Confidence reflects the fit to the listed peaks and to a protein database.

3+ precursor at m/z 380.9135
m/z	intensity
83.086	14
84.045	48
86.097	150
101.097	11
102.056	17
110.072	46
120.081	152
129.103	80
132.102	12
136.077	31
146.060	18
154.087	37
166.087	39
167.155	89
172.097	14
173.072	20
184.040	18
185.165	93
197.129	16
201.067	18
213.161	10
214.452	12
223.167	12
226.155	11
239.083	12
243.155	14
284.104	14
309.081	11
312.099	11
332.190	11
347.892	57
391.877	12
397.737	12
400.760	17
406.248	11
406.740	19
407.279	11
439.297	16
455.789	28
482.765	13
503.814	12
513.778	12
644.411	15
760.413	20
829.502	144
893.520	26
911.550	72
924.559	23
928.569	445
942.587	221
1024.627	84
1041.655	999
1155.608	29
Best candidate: VLQRKLREV
Confidence: 98%
Monoisotopic mass: 1139.7139 Da | Error: +4.2 ppm | From protein: Utrophin (UTRN, P46939) | Protein positions: 1419-1427 | Species: Homo sapiens | Order not fixed by the main ion series: K5-V9
Assignments: imm. E-H2O (84.045), imm. L/I (86.097), imm. E (102.056), a2 (185.165), b2 (213.161), y8 3+ (347.892), y6 2+ (400.760), y7-H2O 2+ (455.789), b8-NH3 2+ (503.814), y5 (644.411), y7-NH3 (911.550), y7 (928.569), y8-NH3 (1024.627), y8 (1041.655)

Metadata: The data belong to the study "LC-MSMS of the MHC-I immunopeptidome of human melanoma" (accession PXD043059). Species: Homo sapiens. Data were acquired on peptides that had not been treated with a protease. Instrument for these spectra: orbitrap.